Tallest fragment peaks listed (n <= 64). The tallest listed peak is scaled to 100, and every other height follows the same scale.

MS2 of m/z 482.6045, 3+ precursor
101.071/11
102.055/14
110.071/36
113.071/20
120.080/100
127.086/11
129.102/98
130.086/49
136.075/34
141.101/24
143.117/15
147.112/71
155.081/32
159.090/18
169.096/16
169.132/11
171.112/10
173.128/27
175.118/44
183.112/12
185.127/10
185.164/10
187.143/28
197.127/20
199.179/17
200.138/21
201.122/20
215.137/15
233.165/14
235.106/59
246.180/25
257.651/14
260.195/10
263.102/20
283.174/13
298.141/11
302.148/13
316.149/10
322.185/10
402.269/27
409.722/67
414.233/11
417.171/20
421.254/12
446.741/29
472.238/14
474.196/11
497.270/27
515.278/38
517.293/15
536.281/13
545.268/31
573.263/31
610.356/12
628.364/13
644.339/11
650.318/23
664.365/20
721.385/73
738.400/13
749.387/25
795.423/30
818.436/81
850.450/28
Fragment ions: imm F at 120.080; internal-PG-28 at 127.086; y1-18 at 129.102; y1-17 at 130.086; b3-18^2+ at 141.101; y1 at 147.112; internal-PG at 155.081; y3^2+ at 173.128; b2-17 at 183.112; internal-TI-28 at 187.143; internal-TI-18 at 197.127; b2 at 200.138; internal-TI at 215.137; internal-FD-28 at 235.106; y2 at 246.180; internal-FD at 263.102; internal-VN(+0.98)T-18 at 298.141; internal-PGF at 302.148; internal-VN(+0.98)T at 316.149; y4 at 402.269; y8^2+ at 409.722; b4 at 414.233; internal-PGFD at 417.171; internal-PGFDG at 474.196; b5-18 at 497.270; b5 at 515.278; y5 at 517.293; internal-PGFDGV at 573.263; b6-18 at 610.356; b6 at 628.364; y6 at 664.365; y7 at 721.385; y8 at 818.436
Proposed peptide: AKVN(+0.98)TIPGFDGVVK - 0.95
Mods: deamidation on N4
Elemental formula: C66H108N16O20
Monoisotopic mass: 1444.7926 Da
Error: -0.6 ppm
Bonds covered: 11 of 13
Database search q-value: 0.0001
Measured neutral mass: 1444.792 Da
Residues whose order the peaks leave open: A1-K2, V3-N4

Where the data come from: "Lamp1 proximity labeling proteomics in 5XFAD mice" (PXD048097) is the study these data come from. The sample was prepared from Mus musculus. Recorded for this sample: treatment: proximity labeling with Lamp1 bait. Protease: trypsin. Measured on Q Exactive (HCD).